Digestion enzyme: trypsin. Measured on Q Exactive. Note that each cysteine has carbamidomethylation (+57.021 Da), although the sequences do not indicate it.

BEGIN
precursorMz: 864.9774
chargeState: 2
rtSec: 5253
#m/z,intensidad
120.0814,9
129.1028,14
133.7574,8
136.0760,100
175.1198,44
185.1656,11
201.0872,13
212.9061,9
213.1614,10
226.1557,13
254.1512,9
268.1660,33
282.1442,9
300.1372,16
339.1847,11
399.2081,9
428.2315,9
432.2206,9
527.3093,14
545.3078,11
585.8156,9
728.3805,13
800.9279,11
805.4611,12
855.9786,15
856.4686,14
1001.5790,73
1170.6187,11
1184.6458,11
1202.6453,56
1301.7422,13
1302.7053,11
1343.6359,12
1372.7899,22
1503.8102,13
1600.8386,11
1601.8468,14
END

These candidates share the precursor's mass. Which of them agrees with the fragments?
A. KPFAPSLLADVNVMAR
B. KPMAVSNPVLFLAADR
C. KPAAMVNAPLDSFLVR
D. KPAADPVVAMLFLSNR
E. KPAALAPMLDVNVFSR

Chosen: B (KPMAVSNPVLFLAADR). How many b and y ions does each candidate match? 5 for A, 15 for B, 6 for C, 5 for D and 5 for E.

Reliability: 99%
Annotated peaks: [(175.1198, "y(1)"), (432.2206, "y(4)"), (545.3078, "y(5)"), (805.4611, "y(7)"), (1001.5790, "y(9)"), (1202.6453, "y(11)"), (1301.7422, "y(12)"), (1503.8102, "y(14)"), (1600.8386, "y(15)"), (800.9279, "y(15)++"), (226.1557, "b(2)"), (428.2315, "b(4)"), (527.3093, "b(5)"), (728.3805, "b(7)"), (1184.6458, "b(11)"), (339.1847, "b(3)-H2O"), (855.9786, "p-H2O++"), (856.4686, "p-NH3++"), (185.1656, "int VL-CO"), (213.1614, "int VL"), (300.1372, "int PMA"), (399.2081, "int PMAV"), (120.0814, "imm F"), (1601.8468, "y(15) isotope")]